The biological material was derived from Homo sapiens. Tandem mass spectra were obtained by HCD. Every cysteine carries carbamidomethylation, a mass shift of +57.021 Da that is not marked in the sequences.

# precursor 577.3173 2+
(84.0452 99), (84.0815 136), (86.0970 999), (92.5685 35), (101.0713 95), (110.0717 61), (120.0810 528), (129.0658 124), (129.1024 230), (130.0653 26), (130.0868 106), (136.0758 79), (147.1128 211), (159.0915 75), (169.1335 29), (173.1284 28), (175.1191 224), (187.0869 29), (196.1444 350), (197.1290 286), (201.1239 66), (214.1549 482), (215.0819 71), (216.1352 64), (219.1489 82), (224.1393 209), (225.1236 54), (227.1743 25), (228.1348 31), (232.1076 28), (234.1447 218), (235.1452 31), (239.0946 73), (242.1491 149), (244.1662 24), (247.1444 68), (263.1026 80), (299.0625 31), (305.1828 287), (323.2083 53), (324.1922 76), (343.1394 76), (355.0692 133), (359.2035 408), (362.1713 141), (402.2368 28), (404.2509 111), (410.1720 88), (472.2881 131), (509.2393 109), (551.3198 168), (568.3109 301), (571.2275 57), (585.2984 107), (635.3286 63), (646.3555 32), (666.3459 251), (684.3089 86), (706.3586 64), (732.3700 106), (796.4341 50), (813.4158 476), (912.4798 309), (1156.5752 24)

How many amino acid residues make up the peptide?
A total of 10 residues.

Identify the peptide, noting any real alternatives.
QIVFDFVASK
Confidence in the match: 0.99
Lower-ranked matches: none

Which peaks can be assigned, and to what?
imm. Q-NH3 84.0452; imm. K-NH3 84.0815; imm. L/I 86.0970; a1 101.0713; imm. F 120.0810; y1-H2O 129.1024; y1-NH3 130.0868; y1 147.1128; a2 214.1549; y2-H2O 216.1352; int VF-CO 219.1489; b2-H2O 224.1393; b2-NH3 225.1236; y2 234.1447; b2 242.1491; int VF 247.1444; int FD 263.1026; y3 305.1828; b3-H2O 323.2083; b3-NH3 324.1922; int VFD 362.1713; y4 404.2509; int FDF 410.1720; int VFDF 509.2393; y5 551.3198; parent-H2O++ 568.3109; b5-H2O 585.2984; y6 666.3459; b6-H2O 732.3700; y7 813.4158; y8 912.4798

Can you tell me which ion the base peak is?
The ion at m/z 86.0970 is imm. L/I, corresponding to the immonium ion of leucine or isoleucine.

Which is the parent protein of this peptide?
FAS-associated factor 1 (FAF1, Q9UNN5), residues 597 to 606.

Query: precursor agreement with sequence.
m/z calculated: 577.3162. Resulting error: +1.9 ppm.

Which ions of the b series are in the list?
b2.